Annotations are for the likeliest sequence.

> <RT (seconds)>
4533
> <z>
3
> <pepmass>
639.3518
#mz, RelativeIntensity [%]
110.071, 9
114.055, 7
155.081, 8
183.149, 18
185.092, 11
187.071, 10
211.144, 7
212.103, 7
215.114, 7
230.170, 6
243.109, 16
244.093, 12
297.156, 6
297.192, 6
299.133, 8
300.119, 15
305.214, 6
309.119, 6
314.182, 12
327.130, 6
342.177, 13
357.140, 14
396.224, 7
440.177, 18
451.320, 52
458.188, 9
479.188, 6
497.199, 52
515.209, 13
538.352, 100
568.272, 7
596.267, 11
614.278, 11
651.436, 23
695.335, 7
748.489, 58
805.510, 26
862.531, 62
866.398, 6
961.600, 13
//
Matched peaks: b1 114.055 | int GP 155.081 | int PL-CO 183.149 | b2 185.092 | int AD 187.071 | int PL 211.144 | int GGP 212.103 | int GGGA 243.109 | int ADG 244.093 | b3 300.119 | intact tag 305.214 | b4 357.140 | b5-H2O 440.177 | y1 451.320 | b5 458.188 | b6-H2O 497.199 | b6 515.209 | y2 538.352 | b7-H2O 596.267 | b7 614.278 | y3 651.436 | b8-H2O 695.335 | y4 748.489 | y5 805.510 | y6 862.531 | b11-H2O 866.398 | y7 961.600
Peptide: (ac)-AADGTGVVGGGAVGGPLSK(tmtpro) [0.99]
Modifications: acetylation on the N-terminus and a TMTpro tag on K19
Calculated mass: 1915.0335 Da
Error: +0.0 ppm
Explained intensity: 86%
Bonds covered: 14 of 18
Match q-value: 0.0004
Measured neutral mass: 1915.034 Da

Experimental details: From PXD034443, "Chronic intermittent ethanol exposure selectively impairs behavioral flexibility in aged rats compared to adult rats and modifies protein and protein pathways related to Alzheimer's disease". Sample source (organism): Rattus norvegicus. Proteins were digested with trypsin. Mass spectrometer used: Q Exactive HF.